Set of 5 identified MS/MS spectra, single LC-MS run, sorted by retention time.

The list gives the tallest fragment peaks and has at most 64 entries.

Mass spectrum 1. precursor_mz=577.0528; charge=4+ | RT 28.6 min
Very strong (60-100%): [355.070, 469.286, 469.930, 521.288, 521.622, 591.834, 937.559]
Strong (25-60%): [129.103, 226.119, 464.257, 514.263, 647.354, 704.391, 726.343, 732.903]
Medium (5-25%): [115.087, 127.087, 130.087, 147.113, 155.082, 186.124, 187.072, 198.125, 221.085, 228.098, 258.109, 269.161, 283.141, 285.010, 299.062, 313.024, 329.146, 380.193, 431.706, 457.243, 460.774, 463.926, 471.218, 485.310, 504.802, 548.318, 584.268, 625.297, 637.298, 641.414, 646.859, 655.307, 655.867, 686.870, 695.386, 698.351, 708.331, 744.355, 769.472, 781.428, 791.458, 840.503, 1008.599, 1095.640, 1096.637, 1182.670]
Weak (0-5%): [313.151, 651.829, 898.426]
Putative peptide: ETGKGEAAPGPQSSAPAQRPQLK (prob. 0.99)
Modifications: none
Formula: C97H161N31O34
Bond coverage: 13 of 22
Order taken from the database: E1-A8, P20-L22
Fragment ions: 591.834 is y11^2+ | 521.622 is y15^3+ M+1 | 469.286 is y8^2+ | 469.930 is y13^3+ | 521.288 is y15^3+ | 937.559 is y8 | 226.119 is int. PQ | 647.354 is y12-NH3^2+ | 726.343 is b8-H2O | 704.391 is y13^2+ | 732.903 is y14^2+ | 129.103 is y1-H2O | 155.082 is int. PG | 380.193 is int. PGPQ | 504.802 is y9^2+ | 548.318 is y10^2+ | 655.307 is b7-H2O | 744.355 is b8 | 781.428 is y15^2+ | 655.867 is y12^2+ | 147.113 is y1 | 1182.670 is y11 | 485.310 is y4 | 186.124 is int. GK | 584.268 is b6-H2O | 769.472 is y6 | 460.774 is y8-NH3^2+ | 1008.599 is y9 | 646.859 is y12-H2O^2+ | 130.087 is y1-NH3 | 187.072 is int. GE | 283.141 is int. GPQ | 641.414 is y5 | 258.109 is int. GEA | 329.146 is int. GEAA | 127.087 is int. PG-CO | 1096.637 is y10 M+1 | 840.503 is y7 | 695.386 is y13-H2O^2+ | 198.125 is int. PQ-CO | 1095.640 is y10 | 471.218 is int. PQSSA | 898.426 is b10 | 313.151 is int. PQS

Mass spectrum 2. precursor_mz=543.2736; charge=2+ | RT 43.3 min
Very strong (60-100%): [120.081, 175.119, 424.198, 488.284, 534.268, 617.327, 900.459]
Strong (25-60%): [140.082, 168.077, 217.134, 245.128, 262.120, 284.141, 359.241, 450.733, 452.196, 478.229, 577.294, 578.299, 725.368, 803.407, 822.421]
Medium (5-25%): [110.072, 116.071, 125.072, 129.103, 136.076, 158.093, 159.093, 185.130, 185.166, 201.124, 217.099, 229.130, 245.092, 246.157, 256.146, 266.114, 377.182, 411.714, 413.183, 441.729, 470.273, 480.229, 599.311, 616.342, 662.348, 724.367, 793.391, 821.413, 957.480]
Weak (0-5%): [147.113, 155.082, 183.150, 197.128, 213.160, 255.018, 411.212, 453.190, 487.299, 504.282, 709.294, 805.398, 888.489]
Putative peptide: QGPWEQ(+0.98)LAR (prob. 0.99)
Modifications: deamidation on Q6
Formula: C48H72N14O15
Bond coverage: 8 of 8
Order taken from the database: none
Fragment ions: 617.327 is y5 | 488.284 is y4 | 534.268 is prec-H2O^2+ | 175.119 is y1 | 900.459 is y7 | 168.077 is b2-H2O | 803.407 is y6 | 284.141 is int. PW | 359.241 is y3 | 450.733 is y7^2+ | 452.196 is b4-NH3 | 246.157 is y2 | 256.146 is int. PW-CO | 599.311 is y5-H2O | 413.183 is int. PWE | 158.093 is a2 | 266.114 is b3-NH3 | 470.273 is y4-H2O | 957.480 is y8 | 441.729 is y7-H2O^2+ | 229.130 is y2-NH3 | 185.130 is int. LA | 159.093 is imm W | 709.294 is b6-H2O | 155.082 is int. GP

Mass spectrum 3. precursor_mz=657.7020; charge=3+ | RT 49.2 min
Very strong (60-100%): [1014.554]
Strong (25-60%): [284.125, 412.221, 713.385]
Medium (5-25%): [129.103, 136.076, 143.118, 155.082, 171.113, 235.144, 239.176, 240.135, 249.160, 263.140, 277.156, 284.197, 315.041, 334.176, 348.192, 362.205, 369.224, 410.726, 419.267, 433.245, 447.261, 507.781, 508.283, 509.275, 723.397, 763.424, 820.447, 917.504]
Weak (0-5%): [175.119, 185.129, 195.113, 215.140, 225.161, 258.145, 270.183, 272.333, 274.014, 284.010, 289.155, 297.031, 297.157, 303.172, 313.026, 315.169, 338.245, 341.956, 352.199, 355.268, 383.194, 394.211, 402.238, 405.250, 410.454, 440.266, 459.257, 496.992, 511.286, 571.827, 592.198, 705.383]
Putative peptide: VAIYVPGEKPPPPWAPPR (prob. 0.99)
Modifications: none
Formula: C96H143N23O22
Bond coverage: 12 of 17
Order taken from the database: V1-A2, P6-E8, P13-W14
Fragment ions: 1014.554 is y9 | 284.125 is int. PGE | 713.385 is y13^2+ | 412.221 is int. PGEK | 284.197 is b3 | 917.504 is y8 | 171.113 is b2 | 240.135 is int. EK-H2O | 136.076 is imm Y | 348.192 is int. AIY | 508.283 is y9^2+ M+1 | 410.726 is y7^2+ | 447.261 is b4 | 507.781 is y9^2+ | 249.160 is int. IY-CO | 155.082 is int. PG | 277.156 is int. IY | 362.205 is y6^2+ | 509.275 is int. PGEKP | 723.397 is y6 | 820.447 is y7 | 419.267 is a4 | 143.118 is a2 | 235.144 is int. YV-CO | 263.140 is int. YV | 369.224 is y3 | 352.199 is y3-NH3 | 459.257 is y8^2+ | 297.157 is int. GEK-H2O | 315.169 is int. GEK | 571.827 is y10^2+ | 258.145 is int. EK | 440.266 is y4 | 383.194 is int. VPGE | 195.113 is int. PP | 175.119 is y1 | 185.129 is int. AI

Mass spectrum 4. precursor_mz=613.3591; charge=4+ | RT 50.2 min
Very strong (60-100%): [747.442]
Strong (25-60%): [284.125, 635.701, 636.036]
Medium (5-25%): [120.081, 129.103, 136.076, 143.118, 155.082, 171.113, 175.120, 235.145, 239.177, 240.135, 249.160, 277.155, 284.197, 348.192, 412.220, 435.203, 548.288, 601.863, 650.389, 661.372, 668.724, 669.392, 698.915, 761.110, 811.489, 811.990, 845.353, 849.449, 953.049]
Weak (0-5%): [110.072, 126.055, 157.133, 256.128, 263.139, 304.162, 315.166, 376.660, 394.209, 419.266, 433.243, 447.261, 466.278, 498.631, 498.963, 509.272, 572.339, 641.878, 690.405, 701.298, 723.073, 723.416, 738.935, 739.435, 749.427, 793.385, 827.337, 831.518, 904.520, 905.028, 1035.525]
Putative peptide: VAIYVPGEKPPPPWAPPRLPLR (prob. 0.99)
Modifications: none
Formula: C119H184N30O26
Bond coverage: 11 of 21
Order taken from the database: V1-A2, G7-E8, P13-L21
Fragment ions: 747.442 is y13^2+ | 636.036 is y17^3+ M+1 | 635.701 is y17^3+ | 284.125 is int. PGE | 953.049 is y17^2+ | 698.915 is y12^2+ | 650.389 is y11^2+ | 412.220 is int. PGEK | 143.118 is a2 | 171.113 is b2 | 277.155 is int. IY | 249.160 is int. IY-CO | 136.076 is imm Y | 175.120 is y1 | 155.082 is int. PG | 348.192 is int. AIY | 668.724 is y18^3+ | 235.145 is int. YV-CO | 811.990 is y14^2+ M+1 | 284.197 is b3 | 811.489 is y14^2+ | 601.863 is y10^2+ | 641.878 is y11-NH3^2+ | 498.963 is y13^3+ M+1 | 739.435 is y13-NH3^2+ M+1 | 738.935 is y13-NH3^2+ | 447.261 is b4 | 498.631 is y13^3+ | 263.139 is int. YV | 905.028 is y16^2+ M+1 | 690.405 is y12-NH3^2+ | 419.266 is a4 | 723.073 is y19^3+ | 466.278 is y12^3+ | 831.518 is y7-NH3 | 904.520 is y16^2+ | 315.166 is int. GEK | 509.272 is int. PGEKP

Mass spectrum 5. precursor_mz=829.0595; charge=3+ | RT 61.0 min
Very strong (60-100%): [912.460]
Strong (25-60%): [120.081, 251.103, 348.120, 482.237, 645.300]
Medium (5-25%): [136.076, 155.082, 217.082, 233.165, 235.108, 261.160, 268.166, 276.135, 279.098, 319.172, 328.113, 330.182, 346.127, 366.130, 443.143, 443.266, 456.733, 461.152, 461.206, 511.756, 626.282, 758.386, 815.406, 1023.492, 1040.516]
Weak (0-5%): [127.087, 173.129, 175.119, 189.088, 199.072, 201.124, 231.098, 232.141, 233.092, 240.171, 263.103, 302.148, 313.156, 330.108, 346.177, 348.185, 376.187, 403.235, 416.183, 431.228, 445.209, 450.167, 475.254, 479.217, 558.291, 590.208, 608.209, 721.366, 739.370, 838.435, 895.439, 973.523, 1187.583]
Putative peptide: DYSLFLVDTEDFQPGLYYSGR (prob. 0.99)
Modifications: none
Formula: C115H161N25O37
Bond coverage: 16 of 20
Order taken from the database: D1-Y2, D8-D11
Fragment ions: 912.460 is y8 | 645.300 is y5 | 348.120 is b3-H2O | 251.103 is a2 | 482.237 is y4 | 120.081 is imm F | 815.406 is y7 | 456.733 is y8^2+ | 155.082 is int. PG | 279.098 is b2 | 319.172 is y3 | 758.386 is y6 | 268.166 is int. PGL | 366.130 is b3 | 136.076 is imm Y | 328.113 is int. DTE-H2O | 461.206 is b4-H2O | 235.108 is int. DF-CO | 461.152 is int. DTED | 261.160 is int. LF | 346.127 is int. DTE | 1040.516 is y9 | 1023.492 is y9-NH3 | 233.165 is int. LF-CO | 511.756 is y9-H2O^2+ | 217.082 is int. DT | 626.282 is b5 | 276.135 is int. FQ | 199.072 is int. DT-H2O | 175.119 is y1 | 263.103 is int. DF | 739.370 is b6 | 1187.583 is y10 | 232.141 is y2 | 895.439 is y8-NH3 | 431.228 is int. PGLY | 479.217 is b4 | 231.098 is int. TE | 189.088 is int. DT-CO | 201.124 is int. SL | 302.148 is y3-NH3 | 127.087 is int. PG-CO | 475.254 is int. FLVD | 173.129 is int. SL-CO | 838.435 is b7

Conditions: Species of origin: Homo sapiens. The sample was digested using trypsin. Fragment ions were generated by HCD.